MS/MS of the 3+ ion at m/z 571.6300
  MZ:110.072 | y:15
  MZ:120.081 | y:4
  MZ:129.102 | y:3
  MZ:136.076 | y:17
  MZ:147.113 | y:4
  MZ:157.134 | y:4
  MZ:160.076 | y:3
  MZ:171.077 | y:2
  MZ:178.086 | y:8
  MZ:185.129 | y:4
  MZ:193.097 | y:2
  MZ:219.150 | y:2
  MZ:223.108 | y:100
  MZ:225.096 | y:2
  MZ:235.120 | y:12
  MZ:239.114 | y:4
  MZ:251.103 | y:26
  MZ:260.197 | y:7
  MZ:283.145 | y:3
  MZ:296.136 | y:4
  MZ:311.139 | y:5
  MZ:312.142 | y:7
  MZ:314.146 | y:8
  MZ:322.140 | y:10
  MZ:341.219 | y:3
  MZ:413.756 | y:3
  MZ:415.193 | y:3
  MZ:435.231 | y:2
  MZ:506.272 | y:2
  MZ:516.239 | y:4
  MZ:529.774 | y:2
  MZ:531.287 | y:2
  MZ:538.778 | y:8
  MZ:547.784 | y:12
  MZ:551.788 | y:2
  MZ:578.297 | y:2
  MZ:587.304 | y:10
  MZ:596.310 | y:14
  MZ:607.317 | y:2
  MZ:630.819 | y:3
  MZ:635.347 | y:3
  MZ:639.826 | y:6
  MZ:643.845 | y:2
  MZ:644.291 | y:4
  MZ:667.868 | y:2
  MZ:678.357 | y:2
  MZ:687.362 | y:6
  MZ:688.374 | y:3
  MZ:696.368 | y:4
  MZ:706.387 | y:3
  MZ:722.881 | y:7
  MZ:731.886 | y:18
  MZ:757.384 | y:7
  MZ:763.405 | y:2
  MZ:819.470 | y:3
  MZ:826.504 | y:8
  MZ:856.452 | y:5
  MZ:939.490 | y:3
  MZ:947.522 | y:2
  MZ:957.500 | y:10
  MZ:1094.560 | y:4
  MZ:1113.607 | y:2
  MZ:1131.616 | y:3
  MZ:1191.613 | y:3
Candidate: SYALSPHTVIQTTHSA, probability 90%
Theoretical neutral mass: 1711.8529 Da; Bond coverage: 11 of 15; Source protein: Ataxin-1 (ATXN1, P54253); Taxon: Homo sapiens; Order taken from the database: S1-Y2, I10-Q11, H14-A16
What each peak is:
110.072	immonium H
136.076	immonium Y
157.134	internal AL-CO
185.129	internal AL
223.108	a2
235.120	internal PH
239.114	internal HT
251.103	b2
296.136	y3-H2O
314.146	y3
322.140	b3
341.219	internal VIQ
415.193	y4
516.239	y5
538.778	y10-H2O 2+
547.784	y10 2+
587.304	y11-H2O 2+
596.310	y11 2+
630.819	y12-H2O 2+
639.826	y12 2+
687.362	y13-H2O 2+
696.368	y13 2+
722.881	y14-H2O 2+
731.886	y14 2+
757.384	y7
856.452	y8
939.490	y9-H2O
957.500	y9
1094.560	y10
1191.613	y11

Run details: The sample is from Homo sapiens. The method of fragmentation was HCD.